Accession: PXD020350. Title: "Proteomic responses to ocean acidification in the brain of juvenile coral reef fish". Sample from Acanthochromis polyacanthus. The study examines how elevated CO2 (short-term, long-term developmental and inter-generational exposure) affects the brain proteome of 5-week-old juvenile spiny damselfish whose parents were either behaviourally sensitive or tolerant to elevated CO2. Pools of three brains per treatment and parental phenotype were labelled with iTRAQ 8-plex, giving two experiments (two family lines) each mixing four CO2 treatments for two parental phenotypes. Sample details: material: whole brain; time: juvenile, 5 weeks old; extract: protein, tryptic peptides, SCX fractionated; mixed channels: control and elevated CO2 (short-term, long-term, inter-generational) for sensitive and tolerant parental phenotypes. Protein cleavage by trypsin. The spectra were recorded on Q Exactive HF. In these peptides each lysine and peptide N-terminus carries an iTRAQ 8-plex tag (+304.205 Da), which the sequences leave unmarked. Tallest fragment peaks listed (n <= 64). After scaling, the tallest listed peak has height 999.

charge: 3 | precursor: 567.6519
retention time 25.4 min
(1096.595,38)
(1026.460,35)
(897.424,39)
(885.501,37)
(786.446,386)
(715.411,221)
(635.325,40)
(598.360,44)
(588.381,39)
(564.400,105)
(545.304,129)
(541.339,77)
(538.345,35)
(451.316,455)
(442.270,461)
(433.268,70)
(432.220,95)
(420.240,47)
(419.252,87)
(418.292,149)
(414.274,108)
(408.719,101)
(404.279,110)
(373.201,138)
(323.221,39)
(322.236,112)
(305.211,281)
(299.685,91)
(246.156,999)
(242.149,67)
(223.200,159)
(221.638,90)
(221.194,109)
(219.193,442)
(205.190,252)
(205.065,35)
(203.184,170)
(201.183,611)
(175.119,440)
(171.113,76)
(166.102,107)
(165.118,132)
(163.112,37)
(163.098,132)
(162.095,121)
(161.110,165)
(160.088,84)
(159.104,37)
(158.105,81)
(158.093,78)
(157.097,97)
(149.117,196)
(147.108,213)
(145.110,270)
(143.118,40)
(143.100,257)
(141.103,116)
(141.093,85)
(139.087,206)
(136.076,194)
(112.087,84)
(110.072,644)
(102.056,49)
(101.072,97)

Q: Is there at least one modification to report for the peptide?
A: Yes. Mods: oxidation on M4.

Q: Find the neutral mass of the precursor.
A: Taking the proton mass 1.00728 off the m/z and then multiplying by 3 gives 1699.934 Da.

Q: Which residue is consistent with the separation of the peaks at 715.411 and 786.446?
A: Gap: 71.035 | Match: alanine (A) | Residue mass: 71.037

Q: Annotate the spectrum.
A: 175.12 [y1 +R]; 246.16 [y2 +A]; 432.22 [y4 +AD]; 545.30 [y5 +L]; 715.41 [y7 +GL]; 786.45 [y8 +A]; 442.27 [b1 +H]; 221.64 [b1++]; 541.34 [b2 +V]; 598.36 [b3 +G]; 299.69 [b3++]; 373.20 [b4++ +M(ox)]; 408.72 [b5++ +A]; 158.09 [y1-NH3]; 414.27 [a1]; 242.15 [internal AVA]; 110.07 [imm(H)]; 112.09 [imm(R-NH3)]; 305.21 [whole tag]

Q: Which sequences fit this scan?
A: HVGM(ox)AVAGLLADAR (0.99)

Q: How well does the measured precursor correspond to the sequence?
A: The deviation from the calculated m/z of 567.6522 is -0.4 ppm.

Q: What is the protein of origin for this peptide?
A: Proteasome subunit alpha type (A0A3Q1FIS5), residues 73 to 86.